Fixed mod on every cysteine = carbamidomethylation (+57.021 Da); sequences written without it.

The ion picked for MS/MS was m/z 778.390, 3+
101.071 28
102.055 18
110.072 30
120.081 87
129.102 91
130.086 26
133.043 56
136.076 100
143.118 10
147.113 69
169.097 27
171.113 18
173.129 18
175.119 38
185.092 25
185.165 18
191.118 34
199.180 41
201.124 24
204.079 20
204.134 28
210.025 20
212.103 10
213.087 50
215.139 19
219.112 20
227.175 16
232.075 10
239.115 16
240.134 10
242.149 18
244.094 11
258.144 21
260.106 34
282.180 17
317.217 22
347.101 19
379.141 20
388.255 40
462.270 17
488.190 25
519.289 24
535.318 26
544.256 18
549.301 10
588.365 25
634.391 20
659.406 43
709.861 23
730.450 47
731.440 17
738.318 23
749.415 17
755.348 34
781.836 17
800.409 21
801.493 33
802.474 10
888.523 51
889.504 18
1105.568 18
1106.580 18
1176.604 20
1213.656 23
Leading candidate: VCNNPGLYSN(+0.98)PDLSAAASLALGK, fair; alternatively VCNNPGLYSNPDLSAAASLALGK as its M+1 isotope, speculative
A deamidated peptide is hard to tell from a heavier isotope of the unmodified one.
From protein: Condensin complex subunit 1 (NCAPD2, Q15021) | Protein positions: 1021-1043 | Observed mass: 2332.148 Da
Peak labels for the first candidate:
y1-H2O 129.102
y1-NH3 130.086
C(cam) immonium 133.043
Y immonium 136.076
y1 147.113
y2 204.134
internal ALG 242.149
b2 260.106
y3 317.217
y4 388.255
b4 488.190
y6 588.365
y7 659.406
y8 730.450
b7-NH3 738.318
b7 755.348
y9 801.493
y10 888.523
y13 1213.656

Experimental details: The sample comes from Homo sapiens. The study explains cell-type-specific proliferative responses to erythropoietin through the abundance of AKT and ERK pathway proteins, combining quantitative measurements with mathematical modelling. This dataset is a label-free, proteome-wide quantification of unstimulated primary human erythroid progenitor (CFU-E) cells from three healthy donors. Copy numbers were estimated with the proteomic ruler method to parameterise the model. Digest: trypsin. The fragments were produced by HCD.